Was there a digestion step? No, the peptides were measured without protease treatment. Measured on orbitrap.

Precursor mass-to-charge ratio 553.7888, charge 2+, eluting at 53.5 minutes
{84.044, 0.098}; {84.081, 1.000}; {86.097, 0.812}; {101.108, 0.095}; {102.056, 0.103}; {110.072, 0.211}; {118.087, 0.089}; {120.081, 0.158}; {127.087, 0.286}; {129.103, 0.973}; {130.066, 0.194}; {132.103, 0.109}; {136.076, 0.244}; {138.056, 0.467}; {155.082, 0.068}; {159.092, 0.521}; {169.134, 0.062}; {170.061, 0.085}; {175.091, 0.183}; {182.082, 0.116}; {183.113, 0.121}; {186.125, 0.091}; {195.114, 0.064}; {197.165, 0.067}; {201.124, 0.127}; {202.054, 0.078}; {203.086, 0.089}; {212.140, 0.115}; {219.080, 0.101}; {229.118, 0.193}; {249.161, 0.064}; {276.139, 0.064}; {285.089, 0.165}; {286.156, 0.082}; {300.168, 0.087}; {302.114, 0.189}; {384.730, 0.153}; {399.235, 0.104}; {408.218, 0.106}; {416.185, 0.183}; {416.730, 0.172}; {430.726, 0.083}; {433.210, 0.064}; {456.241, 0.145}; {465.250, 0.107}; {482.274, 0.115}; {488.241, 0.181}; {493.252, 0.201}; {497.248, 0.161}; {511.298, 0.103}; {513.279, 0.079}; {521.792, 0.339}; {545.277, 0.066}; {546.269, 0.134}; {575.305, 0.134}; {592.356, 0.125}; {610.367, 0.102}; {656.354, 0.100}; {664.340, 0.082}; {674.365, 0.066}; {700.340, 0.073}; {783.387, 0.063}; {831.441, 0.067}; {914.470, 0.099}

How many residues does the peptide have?
Number of residues: 9.

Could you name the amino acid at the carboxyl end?
Leucine or isoleucine (L/I)

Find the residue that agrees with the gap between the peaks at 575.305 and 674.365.
A residue mass of 99.068, that of valine (V), matches the observed gap of 99.060.

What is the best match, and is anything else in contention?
{"KM[+15.9949]NGKVWDL": "99%"}

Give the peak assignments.
m/z 132.103: y(1)
m/z 433.210: y(3)
m/z 831.441: y(7)
m/z 276.139: b(2)
m/z 575.305: b(5)
m/z 674.365: b(6)
m/z 430.726: b(7)^2+
m/z 488.241: b(8)^2+
m/z 229.118: y(2)-18
m/z 212.140: b(2)-64
m/z 511.298: b(5)-64
m/z 610.367: b(6)-64
m/z 656.354: b(6)-18
m/z 101.108: a(1)
m/z 521.792: precursor-64^2+
m/z 545.277: precursor-17^2+
m/z 300.168: int. NGK
m/z 399.235: int. NGKV
m/z 84.081: imm(K-17)
m/z 86.097: imm(L/I)
m/z 159.092: imm(W)

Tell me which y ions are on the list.
y1, y3 and y7.

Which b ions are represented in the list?
b2, b5, b6, b7 and b8.

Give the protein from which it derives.
Eukaryotic translation initiation factor 3 subunit C-like protein (EIF3CL, B5ME19), residues 761 to 769 (other genes whose proteins hold it: 1).

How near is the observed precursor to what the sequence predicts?
With a calculated m/z of 553.7868, the error comes to +3.6 ppm.